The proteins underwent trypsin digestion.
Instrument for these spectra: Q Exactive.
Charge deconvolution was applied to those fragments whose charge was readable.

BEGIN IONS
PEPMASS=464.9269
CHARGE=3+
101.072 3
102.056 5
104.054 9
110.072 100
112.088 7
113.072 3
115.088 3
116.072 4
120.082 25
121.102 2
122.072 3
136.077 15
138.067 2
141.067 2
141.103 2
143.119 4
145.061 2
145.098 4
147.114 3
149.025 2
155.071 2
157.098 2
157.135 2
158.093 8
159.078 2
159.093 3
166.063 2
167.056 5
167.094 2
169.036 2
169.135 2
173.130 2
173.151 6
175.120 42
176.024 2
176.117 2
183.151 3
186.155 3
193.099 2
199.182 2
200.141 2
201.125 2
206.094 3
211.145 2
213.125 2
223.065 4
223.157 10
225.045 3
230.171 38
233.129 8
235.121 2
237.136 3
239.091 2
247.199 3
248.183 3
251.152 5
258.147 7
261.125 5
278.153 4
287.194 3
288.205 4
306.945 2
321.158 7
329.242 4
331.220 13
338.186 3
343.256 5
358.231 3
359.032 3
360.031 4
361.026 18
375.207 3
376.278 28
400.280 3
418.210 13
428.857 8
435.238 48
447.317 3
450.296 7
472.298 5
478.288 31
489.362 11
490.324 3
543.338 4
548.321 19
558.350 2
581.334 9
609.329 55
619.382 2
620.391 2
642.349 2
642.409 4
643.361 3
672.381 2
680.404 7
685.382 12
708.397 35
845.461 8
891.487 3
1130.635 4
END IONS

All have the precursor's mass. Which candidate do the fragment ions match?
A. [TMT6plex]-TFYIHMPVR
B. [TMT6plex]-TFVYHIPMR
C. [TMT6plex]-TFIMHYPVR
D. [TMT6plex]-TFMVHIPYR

Choose D, [TMT6plex]-TFMVHIPYR.

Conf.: near certain
Interpreted peaks:
mz,ion
175.12,y1
338.19,y2
435.24,y3
548.32,y4
685.38,y5
331.22,b1
478.29,b2
609.33,b3
708.40,b4
845.46,b5
158.09,y1-NH3
321.16,y2-NH3
418.21,y3-NH3
450.30,a2
581.33,a3
680.40,a4
183.15,internal-IP-CO
211.15,internal-IP
223.16,internal-HI-CO
233.13,internal-PY-CO
237.14,internal-VH
251.15,internal-HI
261.13,internal-PY
104.05,imm(M)
110.07,imm(H)
112.09,imm(R-NH3)
120.08,imm(F)
136.08,imm(Y)
230.17,cleaved tag